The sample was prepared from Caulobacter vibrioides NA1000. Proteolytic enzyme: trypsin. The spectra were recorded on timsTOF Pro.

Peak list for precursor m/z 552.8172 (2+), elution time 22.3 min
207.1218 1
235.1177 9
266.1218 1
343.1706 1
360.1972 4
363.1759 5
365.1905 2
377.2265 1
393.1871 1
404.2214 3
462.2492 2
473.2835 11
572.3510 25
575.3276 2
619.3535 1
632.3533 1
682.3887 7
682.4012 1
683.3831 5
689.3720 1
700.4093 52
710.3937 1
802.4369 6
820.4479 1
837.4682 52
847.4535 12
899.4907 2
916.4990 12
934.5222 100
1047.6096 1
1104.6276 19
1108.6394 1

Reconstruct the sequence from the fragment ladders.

For the precursor at m/z 552.8172 in charge state 2+, the neutral mass is 1103.620 Da.

y fragments, read from the C-terminus, starting with one water and one proton (19.018):
y? 360.1972: +341.1794 = an unread stretch
y? 473.2835: +113.0863 = L/I
y? 572.3510: +99.0675 = V
y? 700.4093: +128.0583 = Q
y? 837.4682: +137.0589 = H
y? 934.5222: +97.0540 = P
y? 1047.6096: +113.0874 = L/I
Mass difference, last y ion to MH+: 57.02 = G

What the steps support is GLPHQVL<341.1794>; they leave the rest open. L stands for leucine or isoleucine, which have the same mass.

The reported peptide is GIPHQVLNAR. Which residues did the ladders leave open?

Gap 341.1794 -> NAR (341.181)
Its calculated mass is 1103.620 Da, and the precursor gives 1103.620.

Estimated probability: 99%
Annotated peaks: y3 at 360.20, y4 at 473.28, y5 at 572.35, y6 at 700.41, y7 at 837.47, y8 at 934.52, y9 at 1047.61, b6 at 632.35, y3-NH3 at 343.17, y6-NH3 at 683.38, y7-NH3 at 820.45, precursor at 1104.63, int PH at 235.12, int PHQ at 363.18, int HQV at 365.19, int PHQV at 462.25, int PHQVL at 575.33, int PHQVLN at 689.37